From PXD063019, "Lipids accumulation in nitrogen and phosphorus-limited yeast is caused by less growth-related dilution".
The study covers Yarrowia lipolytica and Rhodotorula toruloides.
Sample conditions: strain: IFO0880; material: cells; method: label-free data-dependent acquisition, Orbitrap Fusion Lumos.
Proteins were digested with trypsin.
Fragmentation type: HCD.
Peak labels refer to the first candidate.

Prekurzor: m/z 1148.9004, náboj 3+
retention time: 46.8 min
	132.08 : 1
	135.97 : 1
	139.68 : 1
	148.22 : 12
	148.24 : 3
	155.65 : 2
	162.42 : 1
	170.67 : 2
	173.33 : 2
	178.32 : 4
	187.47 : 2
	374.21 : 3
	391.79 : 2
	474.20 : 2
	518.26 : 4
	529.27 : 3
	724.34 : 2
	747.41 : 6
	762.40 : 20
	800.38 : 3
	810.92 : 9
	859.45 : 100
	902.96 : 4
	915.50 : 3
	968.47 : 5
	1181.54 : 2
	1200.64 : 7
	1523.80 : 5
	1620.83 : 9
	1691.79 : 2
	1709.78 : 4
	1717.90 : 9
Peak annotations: y7 (747.41), y7^2+ (374.21), y9 +PA (915.50), y12 +PST (1200.64), y15 +PPE (1523.80), y15^2+ (762.40), y16 +P (1620.83), y16^2+ (810.92), y17 +P (1717.90), y17^2+ (859.45), y18^2+ +S (902.96), b8 (800.38), b10 +PA (968.47), b19-H2O (1709.78), PPPPE internal (518.26)
Peptide call: VVESNPSSPAPASTASASSPPPPEPSTPAPPPPPSR
Conf.: 90%
Modifications: none
Formula: C150H234N40O53
Calculated mass: 3443.6845 Da
Precursor error: -1.5 ppm
Explained intensity: 81%
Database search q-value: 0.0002
Precursor neutral mass: 3443.679 Da
Order not fixed by the main ion series: V1-S8, P9-A10, P11-S18, P22-E24, P25-T27, P28-A29, P30-R36